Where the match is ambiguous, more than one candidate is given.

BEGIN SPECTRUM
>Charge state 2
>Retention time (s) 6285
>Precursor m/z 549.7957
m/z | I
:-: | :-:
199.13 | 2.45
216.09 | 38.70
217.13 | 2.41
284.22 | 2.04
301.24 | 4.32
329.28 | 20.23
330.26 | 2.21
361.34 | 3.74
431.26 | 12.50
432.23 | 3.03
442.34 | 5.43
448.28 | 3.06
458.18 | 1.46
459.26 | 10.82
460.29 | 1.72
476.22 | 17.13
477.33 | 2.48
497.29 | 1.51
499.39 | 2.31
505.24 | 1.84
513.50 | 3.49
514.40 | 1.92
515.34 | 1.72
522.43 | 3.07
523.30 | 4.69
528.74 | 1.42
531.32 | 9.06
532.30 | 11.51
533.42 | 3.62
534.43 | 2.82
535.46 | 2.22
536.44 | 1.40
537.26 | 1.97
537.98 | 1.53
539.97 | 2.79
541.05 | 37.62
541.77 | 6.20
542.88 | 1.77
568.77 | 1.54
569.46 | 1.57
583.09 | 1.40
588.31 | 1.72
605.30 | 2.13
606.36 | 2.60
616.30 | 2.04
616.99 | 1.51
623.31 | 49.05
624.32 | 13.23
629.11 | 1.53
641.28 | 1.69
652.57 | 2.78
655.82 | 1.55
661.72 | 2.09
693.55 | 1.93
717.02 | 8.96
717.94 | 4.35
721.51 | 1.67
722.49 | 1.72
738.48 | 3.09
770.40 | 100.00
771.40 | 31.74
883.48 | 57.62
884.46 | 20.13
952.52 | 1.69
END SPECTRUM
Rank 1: TNIFFDTIK 99%
Mods: none | Molecular formula: C52H79N11O15 | Bonds covered: 5 of 8 | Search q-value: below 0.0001 | From protein: Glycine cleavage system P protein (A0A8W8JE63) | Location: 419-427 | Stretches of unproven order: F5-D6, T7-K9
Peak identities:
199.13	b2-NH3
216.09	b2
301.24	a3
329.28	b3
361.34	y3
442.34	y7++
448.28	a4
459.26	y4-NH3 or b4-NH3
476.22	y4 or b4
499.39	y8++
541.05	prec-H2O++
623.31	y5
624.32	y5 13C
738.48	b6
770.40	y6
771.40	y6 13C
883.48	y7
884.46	y7 13C

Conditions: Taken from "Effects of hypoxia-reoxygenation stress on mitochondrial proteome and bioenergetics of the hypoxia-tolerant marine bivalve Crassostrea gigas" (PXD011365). Source species: Magallana gigas. Sample conditions: material: gill mitochondria; extract: phosphoprotein-enriched mitochondrial proteins. The proteins were cleaved with trypsin. Fragmentation: CID. Low-resolution MS/MS; allow 0.5 m/z on fragment masses.